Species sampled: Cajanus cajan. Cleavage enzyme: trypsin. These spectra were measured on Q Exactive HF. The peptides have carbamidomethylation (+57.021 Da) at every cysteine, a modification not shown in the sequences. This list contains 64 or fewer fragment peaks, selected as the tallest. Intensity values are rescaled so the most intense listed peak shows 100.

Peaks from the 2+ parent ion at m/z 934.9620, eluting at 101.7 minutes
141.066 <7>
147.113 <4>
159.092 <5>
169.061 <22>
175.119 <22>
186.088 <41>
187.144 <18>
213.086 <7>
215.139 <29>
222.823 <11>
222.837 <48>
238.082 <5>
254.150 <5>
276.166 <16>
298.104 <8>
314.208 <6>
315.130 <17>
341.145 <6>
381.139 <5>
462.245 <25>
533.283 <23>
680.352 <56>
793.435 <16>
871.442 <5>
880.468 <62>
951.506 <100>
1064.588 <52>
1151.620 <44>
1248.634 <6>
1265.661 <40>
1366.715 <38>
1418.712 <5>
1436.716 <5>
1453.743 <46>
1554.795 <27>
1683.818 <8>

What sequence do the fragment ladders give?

Precursor at m/z 934.9620 and 2+, hence neutral mass 1867.909 Da.

Take water plus a proton (19.018) as the start and read the y series from the C-terminus:
y1 175.119: +156.101 = R
y2 276.166: +101.047 = T
y3 462.245: +186.079 = W
y4 533.283: +71.038 = A
y5 680.352: +147.069 = F
y6 793.435: +113.083 = L/I
y7 880.468: +87.033 = S
y8 951.506: +71.038 = A
y9 1064.588: +113.082 = L/I
y10 1151.620: +87.032 = S
y11 1265.661: +114.041 = N
y12 1366.715: +101.054 = T
y13 1453.743: +87.028 = S
y14 1554.795: +101.052 = T
y15 1683.818: +129.023 = E
Delta (MH+ - last y): 185.10 = a mass that would fit A + N, or G + K, or G + Q

b series, N-terminal end first, starting from the mass of a proton (1.007):
b2 186.088: +185.081 = a mass that would fit A + N, or G + Q
b3 315.130: +129.042 = E

Together the steps give [185.081]ETSTNSLASLFAWTR, with each open stretch written as its mass. L is written for L/I.

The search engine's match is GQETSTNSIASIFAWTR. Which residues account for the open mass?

- GQ: calculated 185.080, observed 185.081
Peptide mass: 1867.906 Da (calculated).

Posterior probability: 99%
Matched peaks: {"159.092": "Imm-W", "169.061": "b2-NH3", "175.119": "y1", "186.088": "b2", "276.166": "y2", "298.104": "b3-NH3", "315.130": "b3", "462.245": "y3", "533.283": "y4", "680.352": "y5", "793.435": "y6", "880.468": "y7", "951.506": "y8", "1064.588": "y9", "1151.620": "y10", "1248.634": "y11-NH3", "1265.661": "y11", "1366.715": "y12", "1436.716": "y13-NH3", "1453.743": "y13", "1554.795": "y14", "1683.818": "y15"}